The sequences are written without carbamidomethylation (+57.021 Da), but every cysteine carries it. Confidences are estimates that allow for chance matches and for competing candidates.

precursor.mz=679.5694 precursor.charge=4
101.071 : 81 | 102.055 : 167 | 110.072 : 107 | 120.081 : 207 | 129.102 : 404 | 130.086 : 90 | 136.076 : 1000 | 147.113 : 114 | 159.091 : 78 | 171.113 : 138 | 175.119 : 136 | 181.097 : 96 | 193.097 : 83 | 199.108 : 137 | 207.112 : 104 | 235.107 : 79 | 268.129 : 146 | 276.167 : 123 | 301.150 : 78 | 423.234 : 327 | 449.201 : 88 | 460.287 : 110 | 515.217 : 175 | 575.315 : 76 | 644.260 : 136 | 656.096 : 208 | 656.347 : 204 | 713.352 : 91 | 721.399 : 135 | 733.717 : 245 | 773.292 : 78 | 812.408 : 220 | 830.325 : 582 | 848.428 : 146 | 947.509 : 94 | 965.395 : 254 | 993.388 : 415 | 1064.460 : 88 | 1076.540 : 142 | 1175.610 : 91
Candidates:
  RNEDEEGYVPTSYVEVCLDKNAK 99%
Calculated monoisotopic mass: 2714.2494 Da
Intensity explained: 66%
Protein match: Formin-binding protein 1 (FNBP1, Q96RU3)
Protein positions: 593-615
Taxon: Homo sapiens
Neutral mass: 2714.248 Da
Order not shown by the fragments: R1-D4, E6-G7, P10-T11, S12-Y13, C17-L18, K20-A22
Assigned peaks:
| m/z | ion |
|---|---|
| 147.11 | y1 |
| 460.29 | y4 |
| 575.32 | y5 |
| 848.43 | y7 |
| 947.51 | y8 |
| 1076.54 | y9 |
| 1175.61 | y10 |
| 713.35 | y12++ |
| 812.41 | y14++ |
| 515.22 | b4 |
| 644.26 | b5 |
| 830.33 | b7 |
| 993.39 | b8 |
| 129.10 | y1-H2O |
| 130.09 | y1-NH3 |
| 965.40 | a8 |
| 171.11 | internal PT-CO |
| 181.10 | internal PT-H2O |
| 199.11 | internal PT |
| 449.20 | internal EGYV |
| 102.06 | E immonium |
| 136.08 | Y immonium |

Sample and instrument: organism=Homo sapiens. Conditions of this sample: material: peripheral blood mononuclear cells; treatment: inflammatory stimulation; extract: cytoplasmic protein fraction; method: Q Exactive, shotgun LC-MS/MS. Protein digestion was performed with trypsin. Precursors were fragmented using HCD.